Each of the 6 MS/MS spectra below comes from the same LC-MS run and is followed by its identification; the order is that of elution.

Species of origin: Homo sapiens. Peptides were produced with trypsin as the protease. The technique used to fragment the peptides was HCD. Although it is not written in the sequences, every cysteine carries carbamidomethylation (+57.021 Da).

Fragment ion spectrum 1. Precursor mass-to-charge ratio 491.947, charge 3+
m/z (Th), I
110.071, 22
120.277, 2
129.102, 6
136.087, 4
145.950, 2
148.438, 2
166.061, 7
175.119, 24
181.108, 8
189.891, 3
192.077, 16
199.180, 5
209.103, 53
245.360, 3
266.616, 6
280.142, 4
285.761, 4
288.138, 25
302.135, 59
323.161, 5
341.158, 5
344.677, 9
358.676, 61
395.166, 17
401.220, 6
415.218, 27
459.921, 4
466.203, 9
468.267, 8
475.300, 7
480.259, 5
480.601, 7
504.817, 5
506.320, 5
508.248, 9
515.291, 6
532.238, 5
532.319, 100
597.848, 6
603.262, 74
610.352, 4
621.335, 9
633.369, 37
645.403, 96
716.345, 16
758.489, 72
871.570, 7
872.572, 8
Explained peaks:
mz,ion
175.119,y1
475.300,y4
532.319,y5
645.403,y6
758.489,y7
871.570,y8
504.817,y9²⁺
597.848,y11²⁺
633.369,y12²⁺
468.267,y13³⁺
209.103,b2
280.142,b3
466.203,b5
603.262,b6
302.135,b6²⁺
716.345,b7
358.676,b7²⁺
415.218,b8²⁺
515.291,y5-NH3
181.108,a2
395.166,int HAGE
110.071,Imm-H
Top candidate: AHAGEHLLLGATKR
Certainty: 0.99
Other contenders: n/a
Bonds covered: 10 of 13

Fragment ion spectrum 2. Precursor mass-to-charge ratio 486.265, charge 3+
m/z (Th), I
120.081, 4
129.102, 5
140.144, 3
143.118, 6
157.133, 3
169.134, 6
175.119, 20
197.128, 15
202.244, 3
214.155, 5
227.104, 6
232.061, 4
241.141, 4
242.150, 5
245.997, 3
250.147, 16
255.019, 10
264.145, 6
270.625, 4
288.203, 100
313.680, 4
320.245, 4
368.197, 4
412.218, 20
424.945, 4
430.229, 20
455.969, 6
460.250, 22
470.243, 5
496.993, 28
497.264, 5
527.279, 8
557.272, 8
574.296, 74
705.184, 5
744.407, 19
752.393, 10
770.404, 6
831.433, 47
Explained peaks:
mz,ion
175.119,y1
288.203,y2
460.250,y4
574.296,y5
831.433,y8
242.150,b2
430.229,b4
527.279,b5
770.404,b8
557.272,y5-NH3
412.218,b4-H2O
752.393,b8-H2O
214.155,a2
169.134,int PV-CO
197.128,int PV
Top candidate: QITSPVSGINGDIR
Certainty: 0.99
Other contenders: n/a
Bonds covered: 9 of 13 | Protein: Hepatocyte nuclear factor 4-alpha (HNF4A, P41235) | Taxon: Homo sapiens

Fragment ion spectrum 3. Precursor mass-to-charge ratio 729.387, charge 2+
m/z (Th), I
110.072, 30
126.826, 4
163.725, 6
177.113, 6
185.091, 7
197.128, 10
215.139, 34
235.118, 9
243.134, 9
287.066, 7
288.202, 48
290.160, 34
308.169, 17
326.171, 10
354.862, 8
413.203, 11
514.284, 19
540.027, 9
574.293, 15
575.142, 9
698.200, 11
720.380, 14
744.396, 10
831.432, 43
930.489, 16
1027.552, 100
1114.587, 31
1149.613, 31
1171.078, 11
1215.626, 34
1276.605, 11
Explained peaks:
mz,ion
288.202,y2
574.293,y5
744.396,y7
831.432,y8
930.489,y9
1027.552,y10
514.284,y10²⁺
1114.587,y11
1215.626,y12
243.134,b2
326.171,b3-H2O
413.203,b4-H2O
215.139,a2
720.380,parent-H2O²⁺
185.091,int SP
197.128,int PV
Top candidate: Q[Deamidated]ITSPVSGINGDIR
Certainty: 0.90
Other contenders: QITSPVSGINGDIR with an M+1 precursor (0.10)
Bonds covered: 8 of 13 | Protein: Hepatocyte nuclear factor 4-alpha (HNF4A, P41235) | Taxon: Homo sapiens

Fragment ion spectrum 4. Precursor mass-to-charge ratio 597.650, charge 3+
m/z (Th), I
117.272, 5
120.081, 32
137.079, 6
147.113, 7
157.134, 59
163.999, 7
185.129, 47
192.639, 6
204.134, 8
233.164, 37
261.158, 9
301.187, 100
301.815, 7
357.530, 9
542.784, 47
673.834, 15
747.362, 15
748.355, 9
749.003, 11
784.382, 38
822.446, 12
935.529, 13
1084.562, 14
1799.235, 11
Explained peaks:
mz,ion
147.113,y1
204.134,y2
301.187,y3
1084.562,y11
542.784,y11²⁺
673.834,y13²⁺
747.362,y14²⁺
185.129,b2
157.134,a2
233.164,int IF-CO
261.158,int IF
120.081,Imm-F
Top candidate: AIIFFDPDAKGLSDPGK
Certainty: 0.90
Other contenders: n/a
Bonds covered: 7 of 16 | Protein: Hepatocyte nuclear factor 4-alpha (HNF4A, P41235) | Taxon: Homo sapiens

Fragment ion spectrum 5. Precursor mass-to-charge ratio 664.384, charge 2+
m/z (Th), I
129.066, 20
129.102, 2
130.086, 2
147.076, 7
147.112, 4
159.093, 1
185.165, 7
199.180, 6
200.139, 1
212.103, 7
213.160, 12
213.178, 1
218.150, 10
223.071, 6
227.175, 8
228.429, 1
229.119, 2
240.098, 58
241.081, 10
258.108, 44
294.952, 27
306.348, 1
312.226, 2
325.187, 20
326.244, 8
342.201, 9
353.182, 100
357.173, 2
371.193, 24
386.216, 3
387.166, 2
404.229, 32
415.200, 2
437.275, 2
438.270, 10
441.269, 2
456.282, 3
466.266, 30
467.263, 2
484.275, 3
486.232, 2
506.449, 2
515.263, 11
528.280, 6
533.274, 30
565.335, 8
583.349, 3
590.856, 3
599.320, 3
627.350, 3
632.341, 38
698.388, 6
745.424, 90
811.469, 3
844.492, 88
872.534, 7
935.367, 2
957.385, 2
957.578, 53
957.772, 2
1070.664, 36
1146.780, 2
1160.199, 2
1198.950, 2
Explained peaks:
mz,ion
147.112,y1
218.150,y2
404.229,y3
533.274,y4
632.341,y5
745.424,y6
844.492,y7
957.578,y8
1070.664,y9
258.108,b2
371.193,b3
484.275,b4
583.349,b5
129.102,y1-H2O
130.086,y1-NH3
200.139,y2-H2O
386.216,y3-H2O
515.263,y4-H2O
590.856,y10-H2O²⁺
240.098,b2-H2O
241.081,b2-NH3
353.182,b3-H2O
466.266,b4-H2O
565.335,b5-H2O
456.282,a4
185.165,int LV-CO
199.180,int LL-CO
213.160,int LV
227.175,int LL
229.119,int VE
312.226,int VLV
326.244,int LLV
342.201,int LVE
387.166,int EWA
415.200,int VEW
441.269,int VLVE
486.232,int VEWA
528.280,int LVEW
159.093,Imm-W
Top candidate: EQLLVLVEWAK
Certainty: 0.85
Other contenders: n/a
Bonds covered: 9 of 10

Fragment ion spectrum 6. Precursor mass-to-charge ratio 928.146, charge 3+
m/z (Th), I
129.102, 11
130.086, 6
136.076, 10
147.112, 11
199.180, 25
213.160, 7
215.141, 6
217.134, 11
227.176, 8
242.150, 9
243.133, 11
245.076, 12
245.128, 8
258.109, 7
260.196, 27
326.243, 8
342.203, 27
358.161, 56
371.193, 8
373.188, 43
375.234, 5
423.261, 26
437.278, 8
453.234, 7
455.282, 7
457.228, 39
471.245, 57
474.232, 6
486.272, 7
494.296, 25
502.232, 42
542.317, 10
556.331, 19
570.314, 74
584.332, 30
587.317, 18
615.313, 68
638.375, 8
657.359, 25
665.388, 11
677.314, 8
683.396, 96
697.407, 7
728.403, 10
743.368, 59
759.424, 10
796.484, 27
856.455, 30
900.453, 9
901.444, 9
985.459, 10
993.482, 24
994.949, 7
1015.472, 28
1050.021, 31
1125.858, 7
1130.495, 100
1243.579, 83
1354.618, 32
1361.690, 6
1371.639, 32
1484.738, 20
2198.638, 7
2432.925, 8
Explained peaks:
mz,ion
147.112,y1
260.196,y2
423.261,y3
494.296,y4
657.359,y5
900.453,y7
1015.472,y8
1130.495,y9
1243.579,y10
1371.639,y11
1484.738,y12
993.482,y16²⁺
1050.021,y17²⁺
227.176,b2
342.203,b3
471.245,b4
584.332,b5
683.396,b6
796.484,b7
129.102,y1-H2O
130.086,y1-NH3
1354.618,y11-NH3
677.314,y11-H2O²⁺
453.234,b4-H2O
665.388,b6-H2O
199.180,a2
556.331,a5
213.160,int LV
215.141,int EL-CO
217.134,int PF-CO
242.150,int LQ
243.133,int EL
245.076,int DE
245.128,int PF
258.109,int QE
326.243,int LVL
358.161,int LDE
371.193,int QEL
373.188,int PFQ
457.228,int DELV
486.272,int LPFQ
502.232,int PFQE
615.313,int PFQEL
743.368,int PFQELQ
136.076,Imm-Y
Top candidate: ILDELVLPFQELQIDDNEYAYLK with an M+1 precursor
Certainty: 0.90
Other contenders: n/a
Bonds covered: 17 of 22 | Protein: Hepatocyte nuclear factor 4-alpha (HNF4A, P41235) | Taxon: Homo sapiens